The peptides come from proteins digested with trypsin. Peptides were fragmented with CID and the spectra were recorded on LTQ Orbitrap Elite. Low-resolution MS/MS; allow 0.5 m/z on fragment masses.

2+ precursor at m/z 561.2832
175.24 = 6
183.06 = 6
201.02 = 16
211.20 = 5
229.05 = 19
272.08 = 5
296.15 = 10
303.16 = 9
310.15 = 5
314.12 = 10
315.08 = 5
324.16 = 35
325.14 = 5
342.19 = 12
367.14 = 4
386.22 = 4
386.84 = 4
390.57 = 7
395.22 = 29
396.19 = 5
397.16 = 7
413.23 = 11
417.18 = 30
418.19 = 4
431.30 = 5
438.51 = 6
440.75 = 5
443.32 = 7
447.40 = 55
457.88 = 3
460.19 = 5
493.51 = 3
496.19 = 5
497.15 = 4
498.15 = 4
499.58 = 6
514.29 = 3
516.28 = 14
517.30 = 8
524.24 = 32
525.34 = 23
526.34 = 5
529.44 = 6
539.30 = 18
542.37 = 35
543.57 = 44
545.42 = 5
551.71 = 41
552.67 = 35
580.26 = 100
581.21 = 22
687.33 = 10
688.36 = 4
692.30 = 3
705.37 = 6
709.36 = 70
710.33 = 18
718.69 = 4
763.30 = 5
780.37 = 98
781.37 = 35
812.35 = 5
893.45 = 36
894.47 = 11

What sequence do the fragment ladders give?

From precursor m/z 561.2832 and charge 2+, the neutral mass comes to 1120.552 Da.

The y series goes from the C-terminus, and its starting value is water plus a proton (19.018):
y1 175.24: +156.22 = R
y2 303.16: +127.92 = K/Q
y3 417.18: +114.02 = N
y4 580.26: +163.08 = Y
y5 709.36: +129.10 = E
y6 780.37: +71.01 = A
y7 893.45: +113.08 = L/I
Whole peptide (MH+) minus the last y ion: 228.11 = possibly D + L/I, or E + V, or M + P, or N + N (order not shown)

The b-ion series, read from the N-terminus, with a start of 1.007 (one proton):
b2 229.05: +228.04 = possibly D + L/I, or E + V, or M + P, or N + N (order not shown)
b3 342.19: +113.14 = L/I
b4 413.23: +71.04 = A
b5 542.37: +129.14 = E
b6 705.37: +163.00 = Y
From: last b ion; to: whole peptide (MH+ - H2O); difference: 398.18 = an unread stretch

Together the steps give {228.04}LAEYN(K/Q)R, with each open stretch written as its mass. L is written for L/I.

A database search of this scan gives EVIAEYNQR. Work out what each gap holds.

228.04 = EV (calculated 228.111)
Total: 1120.551 Da calculated, 1120.552 Da from the precursor.

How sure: near certain, 99%
What each peak is:
m/z 175.24: y1
m/z 201.02: a2
m/z 211.20: b2-H2O
m/z 229.05: b2
m/z 303.16: y2
m/z 314.12: a3
m/z 324.16: b3-H2O
m/z 342.19: b3
m/z 395.22: b4-H2O
m/z 396.19: b4-H2O isotope
m/z 413.23: b4
m/z 417.18: y3
m/z 418.19: y3 isotope
m/z 447.40: y7^2+
m/z 514.29: a5
m/z 524.24: b5-H2O
m/z 542.37: b5
m/z 580.26: y4
m/z 581.21: y4 isotope
m/z 687.33: b6-H2O
m/z 688.36: b6-H2O isotope
m/z 692.30: y5-NH3
m/z 705.37: b6
m/z 709.36: y5
m/z 710.33: y5 isotope
m/z 763.30: y6-NH3
m/z 780.37: y6
m/z 781.37: y6 isotope
m/z 893.45: y7
m/z 894.47: y7 isotope